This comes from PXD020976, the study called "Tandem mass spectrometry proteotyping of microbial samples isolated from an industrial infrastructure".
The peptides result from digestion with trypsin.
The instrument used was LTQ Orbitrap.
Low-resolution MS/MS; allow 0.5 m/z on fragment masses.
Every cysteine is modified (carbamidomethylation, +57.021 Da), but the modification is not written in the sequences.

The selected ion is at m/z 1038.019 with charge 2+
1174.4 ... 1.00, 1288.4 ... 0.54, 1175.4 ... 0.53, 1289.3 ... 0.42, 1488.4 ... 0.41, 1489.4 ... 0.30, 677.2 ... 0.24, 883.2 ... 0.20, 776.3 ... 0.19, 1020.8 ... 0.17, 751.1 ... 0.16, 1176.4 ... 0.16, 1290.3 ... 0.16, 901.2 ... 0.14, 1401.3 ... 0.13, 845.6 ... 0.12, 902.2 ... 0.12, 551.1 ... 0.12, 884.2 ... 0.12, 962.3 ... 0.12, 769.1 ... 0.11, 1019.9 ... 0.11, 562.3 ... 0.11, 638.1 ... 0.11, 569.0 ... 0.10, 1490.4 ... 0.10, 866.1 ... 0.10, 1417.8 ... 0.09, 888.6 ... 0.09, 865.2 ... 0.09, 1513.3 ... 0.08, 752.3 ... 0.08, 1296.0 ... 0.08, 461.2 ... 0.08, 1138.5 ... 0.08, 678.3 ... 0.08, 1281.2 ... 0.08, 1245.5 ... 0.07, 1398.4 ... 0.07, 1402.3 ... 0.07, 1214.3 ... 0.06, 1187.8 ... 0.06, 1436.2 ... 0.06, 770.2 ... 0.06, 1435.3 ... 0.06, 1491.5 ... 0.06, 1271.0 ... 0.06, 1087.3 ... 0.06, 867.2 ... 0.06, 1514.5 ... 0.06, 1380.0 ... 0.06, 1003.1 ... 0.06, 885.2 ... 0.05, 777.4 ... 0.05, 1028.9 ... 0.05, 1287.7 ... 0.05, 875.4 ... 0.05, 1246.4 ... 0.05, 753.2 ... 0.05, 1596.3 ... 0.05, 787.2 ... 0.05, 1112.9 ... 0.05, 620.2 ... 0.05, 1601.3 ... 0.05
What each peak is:
| m/z | ion |
|---|---|
| 461.2 | y(3) +WQK |
| 562.3 | y(4) +T |
| 677.2 | y(5) +D |
| 776.3 | y(6) +V |
| 875.4 | y(7) +V |
| 962.3 | y(8) +S |
| 1174.4 | y(10) +PD |
| 1288.4 | y(11) +N |
| 1401.3 | y(12) +L |
| 1488.4 | y(13) +S |
| 888.6 | y(16)^2 +SSI |
| 787.2 | b(8) |
| 901.2 | b(9) +N |
| 1398.4 | b(14) |
| 1513.3 | b(15) +D |
| 569.0 | b(6)-H2O |
| 769.1 | b(8)-H2O |
| 883.2 | b(9)-H2O |
| 1028.9 | parent-H2O^2 |
| 678.3 | y(5) M+1 |
| 770.2 | b(8)-H2O M+1 |
| 777.4 | y(6) M+1 |
| 884.2 | b(9)-H2O M+1 |
| 1175.4 | y(10) M+1 |
| 1289.3 | y(11) M+1 |
| 1402.3 | y(12) M+1 |
| 1489.4 | y(13) M+1 |
| 1514.5 | b(15) M+1 |
Call: EGISSISLNPDSVVDTWQK (prob. 0.99)
Formula: C90H143N23O33
Theoretical neutral mass: 2074.0219 Da
Explained intensity: 64%
Bonds covered: 11 of 18